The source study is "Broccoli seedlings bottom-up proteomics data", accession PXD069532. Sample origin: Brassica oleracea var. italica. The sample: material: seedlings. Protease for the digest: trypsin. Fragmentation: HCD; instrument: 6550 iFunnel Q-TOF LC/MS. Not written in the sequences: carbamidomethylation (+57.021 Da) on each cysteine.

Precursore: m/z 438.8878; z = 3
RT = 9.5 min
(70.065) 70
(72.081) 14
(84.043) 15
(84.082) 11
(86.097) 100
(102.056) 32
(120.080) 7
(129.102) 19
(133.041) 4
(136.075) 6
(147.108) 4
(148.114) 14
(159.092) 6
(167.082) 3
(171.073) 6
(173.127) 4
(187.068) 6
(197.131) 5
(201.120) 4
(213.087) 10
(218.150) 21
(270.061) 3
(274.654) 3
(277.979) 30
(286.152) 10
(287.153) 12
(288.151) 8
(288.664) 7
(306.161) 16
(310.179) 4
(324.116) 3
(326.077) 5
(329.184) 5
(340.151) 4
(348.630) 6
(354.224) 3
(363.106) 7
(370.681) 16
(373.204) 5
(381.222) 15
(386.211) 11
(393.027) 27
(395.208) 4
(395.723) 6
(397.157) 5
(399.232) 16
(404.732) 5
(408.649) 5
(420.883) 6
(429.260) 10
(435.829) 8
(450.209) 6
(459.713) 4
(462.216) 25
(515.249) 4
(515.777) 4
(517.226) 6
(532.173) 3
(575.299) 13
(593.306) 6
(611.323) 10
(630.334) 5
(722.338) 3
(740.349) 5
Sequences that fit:
1. ERIPDELDEAK (good)
Modified residues: none
Molecular formula: C55H91N15O22
Calculated monoisotopic mass: 1313.6463 Da
Explained intensity: 61%
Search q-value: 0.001
Source protein: Oleosin (BOLC3T16223H, A0A3P6B831)
Residues: 786-796
Order taken from the database: P4-D5, D8-E9, A10-K11
Annotated peaks:
ion	m/z
y2	218.150
y4	462.216
y5	575.299
y5 2+	288.151
y9 2+	515.249
y10 2+	593.306
b2	286.152
b3	399.232
b5	611.323
b5 2+	306.161
b6	740.349
b6 2+	370.681
y1-H2O	129.102
y2-NH3	201.120
y3-H2O	329.184
y8-NH3 2+	450.209
b3-H2O	381.222
b6-H2O	722.338
a1	102.056
PD internal	213.087
immonium P	70.065
immonium E-H2O	84.043
immonium K-NH3	84.082
immonium L/I	86.097